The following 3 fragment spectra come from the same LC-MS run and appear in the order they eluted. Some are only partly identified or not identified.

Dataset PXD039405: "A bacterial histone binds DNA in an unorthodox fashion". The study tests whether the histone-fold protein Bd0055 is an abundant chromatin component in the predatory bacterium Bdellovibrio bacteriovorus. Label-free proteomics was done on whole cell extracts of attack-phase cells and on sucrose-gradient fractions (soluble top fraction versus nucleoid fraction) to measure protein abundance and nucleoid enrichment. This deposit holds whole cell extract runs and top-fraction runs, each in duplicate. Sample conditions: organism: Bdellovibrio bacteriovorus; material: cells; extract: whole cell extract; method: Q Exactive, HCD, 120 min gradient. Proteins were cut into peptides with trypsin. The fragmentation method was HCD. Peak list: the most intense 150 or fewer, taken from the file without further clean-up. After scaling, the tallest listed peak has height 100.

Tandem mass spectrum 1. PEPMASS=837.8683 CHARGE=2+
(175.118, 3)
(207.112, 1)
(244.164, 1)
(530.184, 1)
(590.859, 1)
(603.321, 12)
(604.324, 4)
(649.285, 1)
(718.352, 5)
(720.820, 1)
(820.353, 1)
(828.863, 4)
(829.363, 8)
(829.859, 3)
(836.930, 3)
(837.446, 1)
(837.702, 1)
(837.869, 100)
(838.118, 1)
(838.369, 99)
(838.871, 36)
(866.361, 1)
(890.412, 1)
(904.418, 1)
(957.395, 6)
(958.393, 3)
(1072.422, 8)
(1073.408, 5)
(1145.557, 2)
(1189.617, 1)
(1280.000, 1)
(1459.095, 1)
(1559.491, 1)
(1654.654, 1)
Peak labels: 175.118 y1+ +R, 603.321 y6+, 718.352 y7+ +D, 904.418 y9+ +AD, 1145.557 y12+ +GAI, 720.820 y15++ +SGE[Cation:Na], 530.184 b5+, 957.395 b10+, 1072.422 b11+ +D, 207.112 a2+, 828.863 prec-H2O++, 829.363 prec-NH3++, 837.869 prec++, 604.324 y6+ M+1, 829.859 prec-NH3++ M+1, 838.369 prec++ M+1, 838.871 prec++ M+2, 958.393 b10+ M+1
Candidate sequences:
1. AYSGEGAIADDAGNVSR, carrying a sodium ion in place of a proton (+21.982 Da) at an undetermined site | toss-up

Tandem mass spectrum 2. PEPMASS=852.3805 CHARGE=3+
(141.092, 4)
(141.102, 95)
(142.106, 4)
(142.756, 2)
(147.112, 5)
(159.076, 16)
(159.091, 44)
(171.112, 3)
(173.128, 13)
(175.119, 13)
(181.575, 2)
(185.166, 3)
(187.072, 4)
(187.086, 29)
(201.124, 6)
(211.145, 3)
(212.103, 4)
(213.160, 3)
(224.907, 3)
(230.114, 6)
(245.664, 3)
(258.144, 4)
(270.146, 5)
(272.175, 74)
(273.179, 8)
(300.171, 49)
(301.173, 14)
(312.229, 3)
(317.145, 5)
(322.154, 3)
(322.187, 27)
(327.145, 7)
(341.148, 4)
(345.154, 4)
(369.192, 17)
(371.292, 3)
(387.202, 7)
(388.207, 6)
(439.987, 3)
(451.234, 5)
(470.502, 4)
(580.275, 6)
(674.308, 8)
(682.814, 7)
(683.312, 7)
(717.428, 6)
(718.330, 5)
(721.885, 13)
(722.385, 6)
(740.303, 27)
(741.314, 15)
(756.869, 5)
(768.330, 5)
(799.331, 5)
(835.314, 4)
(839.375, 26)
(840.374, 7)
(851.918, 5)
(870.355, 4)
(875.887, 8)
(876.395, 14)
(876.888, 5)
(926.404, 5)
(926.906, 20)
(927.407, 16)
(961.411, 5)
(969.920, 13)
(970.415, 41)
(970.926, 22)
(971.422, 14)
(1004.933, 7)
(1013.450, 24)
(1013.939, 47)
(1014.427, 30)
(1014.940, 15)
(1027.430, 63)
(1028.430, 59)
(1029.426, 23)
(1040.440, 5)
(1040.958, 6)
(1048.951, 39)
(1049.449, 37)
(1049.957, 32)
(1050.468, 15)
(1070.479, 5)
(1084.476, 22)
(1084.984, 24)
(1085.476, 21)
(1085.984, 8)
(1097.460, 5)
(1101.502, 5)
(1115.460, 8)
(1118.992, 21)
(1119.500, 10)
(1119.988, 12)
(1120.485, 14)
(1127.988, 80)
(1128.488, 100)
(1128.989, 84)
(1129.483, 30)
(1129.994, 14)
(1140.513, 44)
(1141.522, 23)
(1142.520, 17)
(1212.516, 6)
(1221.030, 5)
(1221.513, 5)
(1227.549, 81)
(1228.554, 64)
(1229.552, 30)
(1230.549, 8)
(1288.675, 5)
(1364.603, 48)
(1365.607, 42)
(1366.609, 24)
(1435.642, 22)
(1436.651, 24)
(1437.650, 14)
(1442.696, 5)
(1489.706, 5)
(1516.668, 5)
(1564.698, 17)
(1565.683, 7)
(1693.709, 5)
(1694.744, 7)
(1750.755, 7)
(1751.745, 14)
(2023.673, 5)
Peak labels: 175.119 y1+ +R, 322.187 y2+ +F, 451.234 y3+ +E, 580.275 y4+ +E, 740.303 y5+ +C[Carbamidomethyl], 839.375 y6+ +V, 970.415 y7+ +M, 1027.430 y8+ +G, 1140.513 y9+ +L, 1227.549 y10+ +S, 1364.603 y11+ +H, 682.814 y11++, 1435.642 y12+ +A, 718.330 y12++, 1564.698 y13+ +E, 1693.709 y14+ +E, 1750.755 y15+ +G, 875.887 y15++, 926.404 y16++ +T, 969.920 y17++ +S, 1013.450 y18++ +S, 1048.951 y19++ +A, 1084.476 y20++ +A, 1127.988 y21++ +S, 1221.030 y22++ +W, 300.171 b2+ +IW, 387.202 b3+ +S, 961.411 y17-NH3++, 1004.933 y18-NH3++, 1040.440 y19-NH3++, 1118.992 y21-H2O++, 1212.516 y22-NH3++, 369.192 b3-H2O+, 1101.502 b11-H2O+, 272.175 a2+, 159.076 internal SA, 171.112 internal LG, 173.128 internal SL-CO, 187.072 internal GE, 201.124 internal SL, 212.103 internal SAA-H2O, 230.114 internal SAA, 258.144 internal SLG, 317.145 internal SAAS, 327.145 internal WSA-H2O, 345.154 internal WSA, 159.091 imm W, 273.179 a2+ M+1, 301.173 b2+ M+1, 683.312 y11++ M+1, 840.374 y6+ M+1, 876.395 y15++ M+1, 926.906 y16++ M+1, 927.407 y16++ M+2, 971.422 y7+ M+1, 1028.430 y8+ M+1, 1029.426 y8+ M+2, 1049.449 y19++ M+1, 1049.957 y19++ M+2, 1084.984 y20++ M+1, 1085.476 y20++ M+2, 1085.984 y20++ M+3, 1119.500 y21-H2O++ M+1, 1128.488 y21++ M+1, 1128.989 y21++ M+2, 1129.483 y21++ M+3, 1141.522 y9+ M+1, 1142.520 y9+ M+2, 1228.554 y10+ M+1, 1229.552 y10+ M+2, 1230.549 y10+ M+3, 1365.607 y11+ M+1, 1366.609 y11+ M+2, 1436.651 y12+ M+1, 1437.650 y12+ M+2, 1751.745 y15+ M+1
Candidate sequences:
1. IWSAASSTGEEAHSLGMVC[Carbamidomethyl]EEFR isolated at M+1 | near certain
Modified residues: carbamidomethylation on C19; Protein's organism: Bdellovibrio bacteriovorus

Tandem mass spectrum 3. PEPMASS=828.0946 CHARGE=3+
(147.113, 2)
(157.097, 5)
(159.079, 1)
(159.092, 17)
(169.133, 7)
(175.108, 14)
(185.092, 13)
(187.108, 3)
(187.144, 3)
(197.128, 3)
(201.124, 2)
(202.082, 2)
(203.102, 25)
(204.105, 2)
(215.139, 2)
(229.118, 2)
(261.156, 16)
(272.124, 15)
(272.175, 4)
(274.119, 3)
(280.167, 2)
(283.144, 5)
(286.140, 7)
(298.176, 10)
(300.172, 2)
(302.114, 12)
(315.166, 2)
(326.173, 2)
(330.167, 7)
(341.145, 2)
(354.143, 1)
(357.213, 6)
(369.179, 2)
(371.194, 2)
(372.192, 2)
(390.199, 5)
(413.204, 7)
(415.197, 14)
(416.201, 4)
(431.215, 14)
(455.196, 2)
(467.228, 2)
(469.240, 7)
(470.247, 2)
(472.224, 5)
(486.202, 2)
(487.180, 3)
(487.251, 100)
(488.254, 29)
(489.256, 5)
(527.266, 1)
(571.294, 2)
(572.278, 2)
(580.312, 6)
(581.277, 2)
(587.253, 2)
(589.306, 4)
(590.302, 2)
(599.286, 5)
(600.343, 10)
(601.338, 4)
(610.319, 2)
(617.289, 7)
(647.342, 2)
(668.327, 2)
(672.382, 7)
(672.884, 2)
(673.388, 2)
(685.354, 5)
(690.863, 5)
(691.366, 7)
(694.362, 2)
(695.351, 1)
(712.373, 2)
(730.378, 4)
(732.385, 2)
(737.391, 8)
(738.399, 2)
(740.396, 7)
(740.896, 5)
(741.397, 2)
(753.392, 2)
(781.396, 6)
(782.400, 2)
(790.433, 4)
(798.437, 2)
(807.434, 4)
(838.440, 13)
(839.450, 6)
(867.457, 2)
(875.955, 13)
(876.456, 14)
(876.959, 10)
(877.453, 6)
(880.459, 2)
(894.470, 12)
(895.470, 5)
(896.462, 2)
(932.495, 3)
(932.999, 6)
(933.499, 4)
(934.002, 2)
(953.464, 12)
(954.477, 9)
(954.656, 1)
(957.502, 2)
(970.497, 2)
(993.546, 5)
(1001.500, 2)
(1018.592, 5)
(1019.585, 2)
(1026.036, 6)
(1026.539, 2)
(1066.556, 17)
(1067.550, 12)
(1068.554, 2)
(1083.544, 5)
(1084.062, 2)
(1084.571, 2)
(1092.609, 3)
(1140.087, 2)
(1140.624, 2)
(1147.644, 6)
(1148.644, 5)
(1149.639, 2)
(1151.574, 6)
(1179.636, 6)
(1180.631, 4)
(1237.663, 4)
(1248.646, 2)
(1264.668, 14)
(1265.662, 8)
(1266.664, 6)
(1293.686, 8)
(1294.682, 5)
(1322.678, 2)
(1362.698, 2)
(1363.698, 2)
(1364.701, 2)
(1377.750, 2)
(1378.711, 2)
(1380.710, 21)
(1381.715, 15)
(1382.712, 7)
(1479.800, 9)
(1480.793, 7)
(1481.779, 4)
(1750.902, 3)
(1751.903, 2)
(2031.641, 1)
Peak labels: 147.113 y1+ +K, 261.156 y3+ +GG, 390.199 y4+ +E, 487.251 y5+ +P, 600.343 y6+ +I, 737.391 y7+ +H, 838.440 y8+ +T, 953.464 y9+ +D, 1066.556 y10+ +L, 1179.636 y11+ +L, 1293.686 y12+ +N, 647.342 y12++, 1380.710 y13+ +S, 690.863 y13++, 1479.800 y14+ +V, 740.396 y14++, 1750.902 y17+ +GDV, 875.955 y17++, 932.495 y18++ +L, 203.102 b2+ +TT, 431.215 b4+ +LD, 617.289 b5+ +W, 730.378 b6+ +L, 1001.500 b9+ +GDV, 187.108 y2-NH3+, 372.192 y4-H2O+, 469.240 y5-H2O+, 1362.698 y13-H2O+, 185.092 b2-H2O+, 298.176 b3-H2O+, 413.204 b4-H2O+, 599.286 b5-H2O+, 712.373 b6-H2O+, 175.108 a2+, 187.144 internal TL-CO, 197.128 internal TL-H2O, 201.124 internal LD-CO, 202.082 internal SN, 215.139 internal TL, 229.118 internal LD, 272.124 internal GDV, 272.175 internal WL-CO, 274.119 internal DW-CO, 286.140 internal LGD, 300.172 internal WL, 302.114 internal DW, 315.166 internal SNL, 330.167 internal TLD, 341.145 internal PEGG, 354.143 internal DTH, 371.194 internal GDVV, 415.197 internal LDW, 467.228 internal LDTH, 159.092 imm W, 204.105 b2+ M+1, 416.201 internal LDW M+1, 470.247 y5-H2O+ M+1, 488.254 y5+ M+1, 489.256 y5+ M+2, 691.366 y13++ M+1, 738.399 y7+ M+1, 740.896 y14++ M+1, 741.397 y14++ M+2, 839.450 y8+ M+1, 876.456 y17++ M+1, 876.959 y17++ M+2, 877.453 y17++ M+3, 932.999 y18++ M+1, 933.499 y18++ M+2, 934.002 y18++ M+3, 1067.550 y10+ M+1, 1068.554 y10+ M+2, 1180.631 y11+ M+1, 1294.682 y12+ M+1, 1363.698 y13-H2O+ M+1, 1364.701 y13-H2O+ M+2, 1381.715 y13+ M+1, 1382.712 y13+ M+2, 1480.793 y14+ M+1, 1751.903 y17+ M+1
Candidate sequences:
1. TTLDWLGDVVSNLLDTHIPEGGK isolated at M+2 | near certain
Modified residues: none; Protein's organism: Bdellovibrio bacteriovorus